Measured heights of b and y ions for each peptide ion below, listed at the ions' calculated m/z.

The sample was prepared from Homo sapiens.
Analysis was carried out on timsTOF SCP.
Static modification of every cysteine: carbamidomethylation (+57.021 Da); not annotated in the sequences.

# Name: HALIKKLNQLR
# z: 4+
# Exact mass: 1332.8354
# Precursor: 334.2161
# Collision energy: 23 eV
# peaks
[530.305,100] y4
[322.198,97] y5^2
[322.187,96] b3
[288.203,89] y2
[563.366,76] b5
[435.271,65] b4
[691.461,61] b6
[402.776,53] b7^2
[643.389,48] y5
[416.262,28] y3
[771.484,27] y6
[209.103,11] b2
$$$$

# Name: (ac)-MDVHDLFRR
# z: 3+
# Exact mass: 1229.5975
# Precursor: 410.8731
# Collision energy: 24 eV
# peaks
[471.767,100] y7^2
[422.233,51] y6^2
[353.703,46] y5^2
[529.281,34] y8^2
[296.190,30] y4^2
[591.373,23] y4
[706.399,19] y5
[289.085,11] b2
$$$$

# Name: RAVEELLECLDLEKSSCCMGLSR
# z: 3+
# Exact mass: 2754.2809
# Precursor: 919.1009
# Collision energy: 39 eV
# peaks
[593.262,100] y10^2
[664.829,89] b11^2
[657.784,85] y11^2
[940.510,64] b8
[771.839,59] y13^2
[432.257,53] y4
[698.383,53] b6
[970.390,45] y8
[1100.541,38] b9
[456.257,36] b4
[1057.422,23] y9
[811.467,11] b7
[585.299,9] b5
$$$$

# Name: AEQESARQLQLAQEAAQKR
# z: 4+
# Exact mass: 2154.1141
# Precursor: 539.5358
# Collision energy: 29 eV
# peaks
[451.246,100] y8^2
[415.728,60] y7^2
[502.310,40] y4
[573.347,37] y5
[663.344,36] b12^2
[830.448,35] y7
[431.272,26] y3
[901.485,21] y8
[329.146,16] b3
[702.389,14] y6
$$$$

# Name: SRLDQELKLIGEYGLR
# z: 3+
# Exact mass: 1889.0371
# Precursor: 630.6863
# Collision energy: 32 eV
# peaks
[472.251,100] b4
[581.353,76] y10^2
[542.311,72] b9^2
[729.353,67] b6
[524.811,65] y9^2
[508.288,60] y4
[627.364,56] b11^2
[485.769,51] b8^2
[920.520,51] y8
[842.437,50] b7
[807.436,48] y7
[421.722,46] b7^2
[404.222,41] y7^2
[767.417,41] y13^2
[637.330,40] y5
[1161.699,40] y10
[365.180,38] b6^2
[694.352,37] y6
[357.224,36] b3
[598.854,30] b10^2
[600.310,30] b5
[970.532,23] b8
[1048.615,6] y9
$$$$

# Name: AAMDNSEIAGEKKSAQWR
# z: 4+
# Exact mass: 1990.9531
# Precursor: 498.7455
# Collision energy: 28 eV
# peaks
[647.326,100] y5
[637.354,68] y11^2
[361.198,66] y2
[245.132,60] y3^2
[580.812,59] y10^2
[516.783,42] y8^2
[560.294,41] y4
[590.224,40] b6
[745.392,40] y13^2
[1160.617,39] y10
[389.149,38] b4
[545.294,32] y9^2
[701.875,31] y12^2
[775.421,28] y6
[802.413,26] y14^2
[859.926,26] y15^2
[903.516,24] y7
[489.257,16] y3
[503.192,15] b5
[388.214,12] y6^2
$$$$

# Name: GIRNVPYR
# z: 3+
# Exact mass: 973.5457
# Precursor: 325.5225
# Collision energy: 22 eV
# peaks
[441.257,100] b4
[435.235,64] y3
[338.182,62] y2
[327.214,58] b3
[540.325,24] b5
[648.346,19] y5
$$$$

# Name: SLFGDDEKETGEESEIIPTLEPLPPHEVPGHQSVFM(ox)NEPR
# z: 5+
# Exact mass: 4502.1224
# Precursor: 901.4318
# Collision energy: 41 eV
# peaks
[719.304,100] b13^2
[1179.516,95] b11
[707.830,89] y12^2
[987.468,87] y17^2
[654.783,82] b12^2
[938.942,81] y16^2
[401.214,78] y3
[454.718,78] y7^2
[940.426,76] b17^2
[995.461,75] y8
[405.213,68] b4
[1314.134,56] b24^2
[520.240,53] b5
[757.364,49] y13^2
[827.342,48] b15^2
[515.257,42] y4
[1122.495,35] b10
[635.267,34] b6
[348.192,33] b3
[1123.520,33] y9
[272.172,29] y2
[498.234,24] y8^2
$$$$

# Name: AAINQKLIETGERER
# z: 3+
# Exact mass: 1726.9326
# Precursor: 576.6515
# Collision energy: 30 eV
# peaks
[615.844,100] y10^2
[498.267,57] b5
[989.501,36] y8
[679.873,34] y11^2
[370.227,22] b7^2
[495.254,17] y8^2
[736.894,15] y12^2
[460.263,6] y3
$$$$

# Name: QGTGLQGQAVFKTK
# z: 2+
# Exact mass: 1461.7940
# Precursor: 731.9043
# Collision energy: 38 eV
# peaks
[585.299,100] b6
[248.160,99] y2
[344.156,80] b4
[457.241,78] b5
[642.321,76] b7
[940.485,69] b10
[878.509,49] y8
[523.324,47] y4
[1277.721,41] y12
[622.392,39] y5
[376.255,32] y3
$$$$

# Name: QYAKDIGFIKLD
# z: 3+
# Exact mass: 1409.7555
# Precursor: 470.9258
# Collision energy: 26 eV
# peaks
[560.324,100] y10^2
[606.288,98] b5
[375.224,93] y3
[318.192,85] y5^2
[635.376,57] y5
[641.856,49] y11^2
[692.398,49] y6
[776.394,39] b7
[488.308,37] y4
[805.482,13] y7
$$$$